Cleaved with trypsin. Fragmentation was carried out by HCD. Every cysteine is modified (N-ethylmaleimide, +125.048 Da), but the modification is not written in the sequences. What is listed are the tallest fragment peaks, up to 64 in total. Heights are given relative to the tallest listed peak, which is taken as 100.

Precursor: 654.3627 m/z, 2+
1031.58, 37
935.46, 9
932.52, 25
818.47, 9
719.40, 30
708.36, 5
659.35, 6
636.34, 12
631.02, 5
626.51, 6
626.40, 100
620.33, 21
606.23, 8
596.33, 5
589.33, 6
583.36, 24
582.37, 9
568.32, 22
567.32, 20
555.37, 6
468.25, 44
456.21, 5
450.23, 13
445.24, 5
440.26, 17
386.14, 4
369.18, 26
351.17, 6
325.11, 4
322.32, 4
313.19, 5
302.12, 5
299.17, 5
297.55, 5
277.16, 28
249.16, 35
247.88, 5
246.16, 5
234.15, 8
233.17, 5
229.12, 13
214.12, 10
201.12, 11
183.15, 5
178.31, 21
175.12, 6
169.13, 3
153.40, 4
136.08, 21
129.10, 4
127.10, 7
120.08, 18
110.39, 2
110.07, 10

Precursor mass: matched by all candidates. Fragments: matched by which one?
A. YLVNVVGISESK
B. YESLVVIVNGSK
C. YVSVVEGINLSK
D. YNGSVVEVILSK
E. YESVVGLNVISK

Answer: A, YLVNVVGISESK. b and y ions matched: 9 for A, 1 for B, 1 for C, 1 for D and 1 for E.

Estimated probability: 99%
Assignments:
234.15 y2
450.23 y4
620.33 y6
719.40 y7
818.47 y8
932.52 y9
1031.58 y10
277.16 b2
589.33 b5
129.10 y1-H2O
249.16 a2
136.08 imm. Y